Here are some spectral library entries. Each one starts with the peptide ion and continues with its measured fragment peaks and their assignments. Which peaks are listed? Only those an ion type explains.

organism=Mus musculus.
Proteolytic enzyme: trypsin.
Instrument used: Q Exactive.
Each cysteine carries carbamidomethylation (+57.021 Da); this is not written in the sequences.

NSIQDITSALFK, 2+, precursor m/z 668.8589
101.0712   14% (immonium Q)
120.0808   37% (immonium F)
129.1021   23% (y1-H2O)
130.0862   16% (y1-NH3)
147.1126   31% (y1)
173.1282   35% (internal SI-CO)
174.0871   68% (a2)
184.0715   36% (b2-H2O)
201.1230   13% (internal SI)
202.0820   100% (b2)
229.1177   7% (internal DI)
242.1131   11% (internal TSA-H2O)
242.1495   16% (internal IQ)
244.0923   22% (internal QD)
260.1237   10% (internal TSA)
272.1595   9% (internal SAL)
276.1714   7% (y2-H2O)
294.1807   53% (y2)
297.1553   66% (b3-H2O)
315.1659   65% (b3)
357.1766   22% (internal IQD)
373.2078   13% (internal ITSA)
407.2650   28% (y3)
478.3017   19% (y4)
502.7738   18% (y9-H2O^2)
565.3347   28% (y5)
666.3814   48% (y6)
779.4661   28% (y7)
894.4919   59% (y8)
1004.5400   10% (y9-H2O)
1005.5272   34% (y9-NH3)
1022.5506   46% (y9)
1135.6334   11% (y10)
Chance of being right: 0.99